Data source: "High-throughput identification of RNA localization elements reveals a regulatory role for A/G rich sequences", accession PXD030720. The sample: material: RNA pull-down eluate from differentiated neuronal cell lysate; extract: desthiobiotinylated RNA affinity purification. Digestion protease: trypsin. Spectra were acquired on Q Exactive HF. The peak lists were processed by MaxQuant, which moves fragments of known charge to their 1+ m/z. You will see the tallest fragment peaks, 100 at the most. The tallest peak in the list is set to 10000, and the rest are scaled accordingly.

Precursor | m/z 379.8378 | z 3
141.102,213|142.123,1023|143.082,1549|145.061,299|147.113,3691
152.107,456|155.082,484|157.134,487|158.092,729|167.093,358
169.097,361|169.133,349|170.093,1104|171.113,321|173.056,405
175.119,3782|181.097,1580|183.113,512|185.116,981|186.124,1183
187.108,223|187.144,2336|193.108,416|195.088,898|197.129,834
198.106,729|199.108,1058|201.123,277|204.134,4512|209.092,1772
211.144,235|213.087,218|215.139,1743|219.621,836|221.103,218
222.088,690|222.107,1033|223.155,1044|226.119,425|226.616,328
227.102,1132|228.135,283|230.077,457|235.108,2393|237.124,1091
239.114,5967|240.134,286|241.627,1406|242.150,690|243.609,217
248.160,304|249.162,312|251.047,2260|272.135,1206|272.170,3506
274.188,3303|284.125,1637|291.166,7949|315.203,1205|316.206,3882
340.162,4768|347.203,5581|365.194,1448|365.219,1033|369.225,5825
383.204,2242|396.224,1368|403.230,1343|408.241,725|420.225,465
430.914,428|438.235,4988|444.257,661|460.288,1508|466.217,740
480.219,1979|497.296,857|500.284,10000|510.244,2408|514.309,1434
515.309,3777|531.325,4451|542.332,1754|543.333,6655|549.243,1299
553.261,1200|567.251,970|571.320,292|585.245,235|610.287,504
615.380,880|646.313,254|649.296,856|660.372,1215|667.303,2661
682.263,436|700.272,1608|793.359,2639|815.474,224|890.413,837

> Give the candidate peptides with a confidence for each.
1. THTMGGDFSGK | 99%

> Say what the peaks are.
- y1, 147.113
- y2-H2O, 186.124
- y2-NH3, 187.108
- y2, 204.134
- y4++, 219.621
- b2-H2O, 221.103
- b4-H2O++, 227.102
- int(GGD), 230.077
- b2, 239.114
- b6-H2O++, 284.125
- y3, 291.166
- b3, 340.162
- y4-H2O, 420.225
- y4, 438.235
- y5, 553.261
- b6, 585.245
- y6, 610.287
- y7-H2O, 649.296
- y7, 667.303
- b7-H2O, 682.263
- b7, 700.272